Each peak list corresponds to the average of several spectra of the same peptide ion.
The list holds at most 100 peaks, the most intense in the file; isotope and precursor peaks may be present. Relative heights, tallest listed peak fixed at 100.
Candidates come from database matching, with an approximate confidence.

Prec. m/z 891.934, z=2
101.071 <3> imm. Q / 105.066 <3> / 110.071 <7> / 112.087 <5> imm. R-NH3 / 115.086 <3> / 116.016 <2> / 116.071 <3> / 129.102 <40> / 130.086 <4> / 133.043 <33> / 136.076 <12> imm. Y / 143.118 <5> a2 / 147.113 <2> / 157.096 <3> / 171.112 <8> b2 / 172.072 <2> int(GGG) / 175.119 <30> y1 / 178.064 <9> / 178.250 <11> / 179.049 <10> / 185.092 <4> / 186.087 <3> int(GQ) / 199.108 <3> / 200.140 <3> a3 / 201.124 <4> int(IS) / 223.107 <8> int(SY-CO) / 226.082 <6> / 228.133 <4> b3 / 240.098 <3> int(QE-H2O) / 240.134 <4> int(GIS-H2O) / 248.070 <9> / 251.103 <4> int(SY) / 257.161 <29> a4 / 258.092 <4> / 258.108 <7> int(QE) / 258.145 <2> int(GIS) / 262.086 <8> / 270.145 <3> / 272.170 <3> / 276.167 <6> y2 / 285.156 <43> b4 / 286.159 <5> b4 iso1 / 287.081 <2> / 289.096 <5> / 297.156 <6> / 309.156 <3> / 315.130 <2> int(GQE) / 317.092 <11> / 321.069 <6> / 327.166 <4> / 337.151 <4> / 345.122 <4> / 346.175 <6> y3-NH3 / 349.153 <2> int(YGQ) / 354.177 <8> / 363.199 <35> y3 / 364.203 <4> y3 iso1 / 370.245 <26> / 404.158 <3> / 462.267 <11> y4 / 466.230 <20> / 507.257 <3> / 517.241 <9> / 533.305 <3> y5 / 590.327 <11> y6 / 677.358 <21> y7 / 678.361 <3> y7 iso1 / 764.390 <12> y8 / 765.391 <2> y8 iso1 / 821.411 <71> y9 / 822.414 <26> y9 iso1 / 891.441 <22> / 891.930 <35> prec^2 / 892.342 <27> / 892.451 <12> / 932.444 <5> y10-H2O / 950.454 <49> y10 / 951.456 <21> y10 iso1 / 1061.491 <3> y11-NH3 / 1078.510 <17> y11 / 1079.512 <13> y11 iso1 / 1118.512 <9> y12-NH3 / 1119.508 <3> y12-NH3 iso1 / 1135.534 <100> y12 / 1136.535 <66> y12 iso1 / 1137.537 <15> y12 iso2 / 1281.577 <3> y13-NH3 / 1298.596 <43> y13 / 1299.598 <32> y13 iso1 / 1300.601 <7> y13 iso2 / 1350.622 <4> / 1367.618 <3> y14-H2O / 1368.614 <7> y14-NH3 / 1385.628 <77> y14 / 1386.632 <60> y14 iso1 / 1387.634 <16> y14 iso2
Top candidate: IGGGISYGQEGSSGAVSTR
Match confidence: near certain
PTMs: none | Molecular formula: C73H119N23O29 | Calculated mass: 1781.8544 Da | Intensity explained: 74% | Bond coverage: 17 of 18 | Organism: Homo sapiens

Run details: Derived from Homo sapiens. Acquired with HCD fragmentation.